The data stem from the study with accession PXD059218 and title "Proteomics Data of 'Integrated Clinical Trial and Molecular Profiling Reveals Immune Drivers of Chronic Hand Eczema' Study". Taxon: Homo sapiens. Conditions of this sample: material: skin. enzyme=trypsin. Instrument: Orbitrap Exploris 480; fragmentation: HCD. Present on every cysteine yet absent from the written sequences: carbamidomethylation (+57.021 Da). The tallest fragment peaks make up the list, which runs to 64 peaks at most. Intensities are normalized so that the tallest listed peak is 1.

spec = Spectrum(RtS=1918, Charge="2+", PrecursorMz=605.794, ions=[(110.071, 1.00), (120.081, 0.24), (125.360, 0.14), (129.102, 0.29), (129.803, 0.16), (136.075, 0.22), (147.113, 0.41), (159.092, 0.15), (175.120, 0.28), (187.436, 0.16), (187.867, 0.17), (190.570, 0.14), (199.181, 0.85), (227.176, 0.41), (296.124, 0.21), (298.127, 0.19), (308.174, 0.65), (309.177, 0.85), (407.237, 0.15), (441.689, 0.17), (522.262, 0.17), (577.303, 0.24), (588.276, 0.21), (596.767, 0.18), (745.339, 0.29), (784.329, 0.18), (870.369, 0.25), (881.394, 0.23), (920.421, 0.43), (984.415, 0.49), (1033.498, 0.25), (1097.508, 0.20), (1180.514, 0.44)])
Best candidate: ILNSCTDLM(ox)K - high
Mods: oxidation on M9
Chemical formula: C49H87N13O18S2
Share of listed intensity explained: 40%
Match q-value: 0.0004
Residues the ladder does not order: S4-C5, L8-M9
Ion assignments:
ion	m/z
y(1)	147.113
y(3)	407.237
y(4)	522.262
y(7)	870.369
y(8)	984.415
y(9)	1097.508
b(2)	227.176
b(5)	588.276
y(1)-H2O	129.102
y(8)-CH4SO	920.421
y(9)-CH4SO	1033.498
a(2)	199.181